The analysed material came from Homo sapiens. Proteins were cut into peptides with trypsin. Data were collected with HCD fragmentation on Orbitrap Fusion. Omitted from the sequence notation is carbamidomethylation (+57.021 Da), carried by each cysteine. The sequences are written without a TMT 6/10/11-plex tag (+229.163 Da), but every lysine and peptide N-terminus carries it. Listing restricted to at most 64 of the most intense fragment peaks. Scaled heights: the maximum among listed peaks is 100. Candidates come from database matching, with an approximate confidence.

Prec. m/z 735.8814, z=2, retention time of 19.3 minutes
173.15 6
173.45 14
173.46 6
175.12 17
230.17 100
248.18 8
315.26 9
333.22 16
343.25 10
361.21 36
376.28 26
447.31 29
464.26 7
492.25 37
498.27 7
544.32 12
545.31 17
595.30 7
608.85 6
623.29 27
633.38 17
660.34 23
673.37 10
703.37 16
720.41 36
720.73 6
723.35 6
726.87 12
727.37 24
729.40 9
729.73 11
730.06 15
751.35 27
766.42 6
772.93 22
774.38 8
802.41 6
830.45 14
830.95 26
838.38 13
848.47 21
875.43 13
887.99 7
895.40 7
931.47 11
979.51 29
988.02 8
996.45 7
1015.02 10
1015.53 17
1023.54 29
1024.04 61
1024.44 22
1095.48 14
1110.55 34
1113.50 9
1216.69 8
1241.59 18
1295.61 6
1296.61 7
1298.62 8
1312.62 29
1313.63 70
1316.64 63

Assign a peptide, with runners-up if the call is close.
MMMQSGEAK
Confidence: 99%
Alternatives: none

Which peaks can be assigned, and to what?
m/z 230.17: tag ion
m/z 492.25: b2+
m/z 361.21: b1+
m/z 720.41: y5+
m/z 1110.55: y8+
m/z 979.51: y7+
m/z 447.31: y2+
m/z 751.35: b4+
m/z 623.29: b3+
m/z 376.28: y1+
m/z 727.37: p-NH3++
m/z 1024.44: b7+
m/z 848.47: y6+
m/z 633.38: y4+
m/z 333.22: a1+
m/z 830.45: y6-H2O+
m/z 1095.48: b8+
m/z 838.38: b5+
m/z 726.87: p-H2O++
m/z 464.26: a2+
m/z 595.30: a3+
m/z 895.40: b6+
m/z 996.45: a7+
m/z 723.35: a4+
Likely also present: LSDDNTIGKEEIQQR, charge 3, m/z 735.41; its peaks: y1+ 175.12, y4+ 544.32, b3+ 545.31, b4+ 660.34, y5+ 673.37, b5+ 774.38, y6+ 802.41, b6+ 875.43, y8+ 1216.69